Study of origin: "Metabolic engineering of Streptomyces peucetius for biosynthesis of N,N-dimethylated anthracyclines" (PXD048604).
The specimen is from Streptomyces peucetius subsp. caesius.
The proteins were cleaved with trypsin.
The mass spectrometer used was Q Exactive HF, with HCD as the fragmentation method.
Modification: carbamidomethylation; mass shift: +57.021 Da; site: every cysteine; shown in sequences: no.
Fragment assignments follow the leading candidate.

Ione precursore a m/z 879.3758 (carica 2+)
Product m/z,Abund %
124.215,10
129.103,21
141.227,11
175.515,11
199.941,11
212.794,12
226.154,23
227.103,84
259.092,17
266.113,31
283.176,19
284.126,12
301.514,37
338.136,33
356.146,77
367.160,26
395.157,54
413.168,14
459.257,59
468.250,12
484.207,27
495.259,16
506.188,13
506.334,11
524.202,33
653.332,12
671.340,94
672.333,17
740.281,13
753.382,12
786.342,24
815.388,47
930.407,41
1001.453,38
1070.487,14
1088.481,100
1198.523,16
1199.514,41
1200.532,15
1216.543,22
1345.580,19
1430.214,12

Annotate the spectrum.
1088.48: y12, 671.34: y7, 227.10: int PE, 356.15: int PEE, 459.26: y5, 395.16: b4-H2O, 815.39: y9, 930.41: y10, 1199.51: y13-NH3, 1001.45: y11, 338.14: int PEE-H2O, 524.20: b5-H2O, 266.11: b3-H2O, 484.21: int PEEQ, 367.16: int PDGP, 786.34: y16++, 226.15: int PK, 1216.54: y13, 1345.58: y14, 283.18: int GPK, 259.09: int EE, 1198.52: y13-H2O, 495.26: int PDGPK, 1070.49: y12-H2O, 413.17: b4, 740.28: b7-NH3, 653.33: y7-H2O, 284.13: b3

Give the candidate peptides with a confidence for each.
EGPEEQSADGSPDGPKGT - very high, 99%

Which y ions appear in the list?
y5, y7, y9, y10, y11, y12, y13, y14 and y16.